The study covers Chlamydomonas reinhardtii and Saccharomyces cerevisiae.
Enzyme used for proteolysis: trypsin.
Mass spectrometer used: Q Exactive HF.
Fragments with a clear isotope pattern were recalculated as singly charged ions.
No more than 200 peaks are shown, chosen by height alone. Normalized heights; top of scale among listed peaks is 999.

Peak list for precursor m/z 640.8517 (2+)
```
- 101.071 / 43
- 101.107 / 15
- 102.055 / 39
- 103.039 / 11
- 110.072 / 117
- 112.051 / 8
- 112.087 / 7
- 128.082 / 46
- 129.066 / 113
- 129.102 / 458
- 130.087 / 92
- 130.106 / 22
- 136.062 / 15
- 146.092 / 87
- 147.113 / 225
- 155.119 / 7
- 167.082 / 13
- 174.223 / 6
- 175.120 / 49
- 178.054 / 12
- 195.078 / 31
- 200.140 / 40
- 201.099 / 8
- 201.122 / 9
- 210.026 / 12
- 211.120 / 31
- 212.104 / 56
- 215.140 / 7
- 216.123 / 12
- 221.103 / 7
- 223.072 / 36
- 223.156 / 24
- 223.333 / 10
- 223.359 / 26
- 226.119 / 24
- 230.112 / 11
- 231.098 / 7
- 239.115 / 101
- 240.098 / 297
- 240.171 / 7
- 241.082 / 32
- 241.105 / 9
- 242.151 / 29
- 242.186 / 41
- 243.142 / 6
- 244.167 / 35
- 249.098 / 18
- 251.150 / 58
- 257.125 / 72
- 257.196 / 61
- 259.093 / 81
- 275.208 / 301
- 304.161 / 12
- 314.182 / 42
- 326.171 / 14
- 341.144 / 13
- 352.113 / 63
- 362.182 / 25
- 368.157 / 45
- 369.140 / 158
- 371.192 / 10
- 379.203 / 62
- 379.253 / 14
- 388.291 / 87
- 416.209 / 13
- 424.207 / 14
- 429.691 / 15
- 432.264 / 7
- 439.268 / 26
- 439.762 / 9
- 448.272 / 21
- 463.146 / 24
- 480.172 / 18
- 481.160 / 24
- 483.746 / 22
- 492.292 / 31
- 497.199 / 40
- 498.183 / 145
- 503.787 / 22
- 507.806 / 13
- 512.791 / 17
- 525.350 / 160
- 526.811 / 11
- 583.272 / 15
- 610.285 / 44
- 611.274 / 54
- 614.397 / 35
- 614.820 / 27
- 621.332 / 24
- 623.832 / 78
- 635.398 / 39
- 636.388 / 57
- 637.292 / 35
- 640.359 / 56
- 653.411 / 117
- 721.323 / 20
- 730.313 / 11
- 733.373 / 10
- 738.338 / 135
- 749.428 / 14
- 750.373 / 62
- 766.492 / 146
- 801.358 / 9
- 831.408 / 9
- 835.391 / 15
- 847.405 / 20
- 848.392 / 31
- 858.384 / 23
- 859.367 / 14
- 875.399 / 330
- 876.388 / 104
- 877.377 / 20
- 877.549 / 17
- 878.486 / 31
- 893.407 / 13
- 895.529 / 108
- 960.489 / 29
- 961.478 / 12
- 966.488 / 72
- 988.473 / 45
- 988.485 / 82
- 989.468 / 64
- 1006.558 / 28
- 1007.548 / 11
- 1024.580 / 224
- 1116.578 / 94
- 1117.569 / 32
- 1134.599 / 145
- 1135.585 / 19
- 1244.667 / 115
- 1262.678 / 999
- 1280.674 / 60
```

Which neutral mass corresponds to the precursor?
Applying (m/z − 1.00728) × 2 yields 1279.689 Da.

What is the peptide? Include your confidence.
QQEEIQHIKK
Reliability: high, 99%

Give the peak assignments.
147.113 y1, 275.208 y2, 388.291 y3, 525.350 y4, 653.411 y5, 766.492 y6, 895.529 y7, 448.272 y7++, 1024.580 y8, 512.791 y8++, 257.125 b2, 893.407 b7, 1134.599 b9, 129.102 y1-H2O, 130.087 y1-NH3, 257.196 y2-H2O, 636.388 y5-NH3, 439.268 y7-H2O++, 439.762 y7-NH3++, 1006.558 y8-H2O, 1007.548 y8-NH3, 503.787 y8-H2O++, 239.115 b2-H2O, 240.098 b2-NH3, 368.157 b3-H2O, 369.140 b3-NH3, 497.199 b4-H2O, 498.183 b4-NH3, 610.285 b5-H2O, 738.338 b6-H2O, 875.399 b7-H2O, 876.388 b7-NH3, 988.485 b8-H2O, 989.468 b8-NH3, 1116.578 b9-H2O, 101.071 a1, 223.156 HI-CO internal, 231.098 EE-CO internal, 241.082 EE-H2O internal, 242.151 IQ internal, 242.186 IK internal, 251.150 HI internal, 259.093 EE internal, 371.192 EIQ internal, 492.292 IQHI internal, 101.107 K immonium, 102.055 E immonium, 110.072 H immonium, 130.106 y1-H2O 13C

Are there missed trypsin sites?
Number missed: 1, directly after K9.

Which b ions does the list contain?
b2, b7 and b9.

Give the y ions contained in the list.
y1, y2, y3, y4, y5, y6, y7 and y8.